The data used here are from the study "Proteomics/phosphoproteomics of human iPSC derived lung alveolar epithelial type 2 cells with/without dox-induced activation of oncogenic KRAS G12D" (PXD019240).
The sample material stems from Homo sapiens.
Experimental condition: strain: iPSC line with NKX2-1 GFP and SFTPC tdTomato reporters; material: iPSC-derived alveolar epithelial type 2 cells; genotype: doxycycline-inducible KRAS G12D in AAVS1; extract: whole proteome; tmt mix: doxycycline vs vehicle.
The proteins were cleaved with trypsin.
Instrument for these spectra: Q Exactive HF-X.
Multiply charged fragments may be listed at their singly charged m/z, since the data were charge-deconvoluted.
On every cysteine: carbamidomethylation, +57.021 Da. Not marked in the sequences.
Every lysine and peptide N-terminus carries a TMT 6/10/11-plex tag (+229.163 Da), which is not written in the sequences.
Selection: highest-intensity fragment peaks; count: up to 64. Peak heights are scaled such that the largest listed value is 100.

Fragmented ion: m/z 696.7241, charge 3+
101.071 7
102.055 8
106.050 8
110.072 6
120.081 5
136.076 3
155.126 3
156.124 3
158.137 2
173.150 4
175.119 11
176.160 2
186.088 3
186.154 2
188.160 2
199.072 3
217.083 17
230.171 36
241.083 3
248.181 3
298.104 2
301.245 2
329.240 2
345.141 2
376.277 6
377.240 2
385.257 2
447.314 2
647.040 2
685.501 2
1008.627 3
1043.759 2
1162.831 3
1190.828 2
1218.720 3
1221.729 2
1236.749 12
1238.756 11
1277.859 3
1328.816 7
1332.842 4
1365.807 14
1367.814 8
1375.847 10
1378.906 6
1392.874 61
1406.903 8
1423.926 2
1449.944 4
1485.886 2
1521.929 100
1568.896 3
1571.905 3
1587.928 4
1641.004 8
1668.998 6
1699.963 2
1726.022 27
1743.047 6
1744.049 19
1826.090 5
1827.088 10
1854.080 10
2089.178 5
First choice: VKKFSEDFGQES
Match probability: 99%
Could also be: none
Modifications: only the fixed ones; Molecular formula: C86[13C]12H153N18[15N]3O28; Theoretical neutral mass: 2087.1508 Da; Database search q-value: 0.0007; Taxon: Homo sapiens; Measured neutral mass: 2087.150 Da; Residues whose order the peaks leave open: none
Peak labels: [(1521.929, "b7"), (230.171, "tag ion"), (1726.022, "b9"), (217.083, "y2-H2O"), (1827.088, "a10 isotope"), (1854.080, "b10"), (1641.004, "a8"), (102.055, "imm. E"), (1406.903, "b6"), (106.050, "y1"), (101.071, "imm. Q"), (1668.998, "b8"), (1378.906, "a6"), (1826.090, "a10"), (120.081, "imm. F"), (1277.859, "b5"), (1162.831, "a4"), (1190.828, "b4"), (345.141, "y3-H2O"), (1043.759, "b3"), (329.240, "b1"), (301.245, "a1")]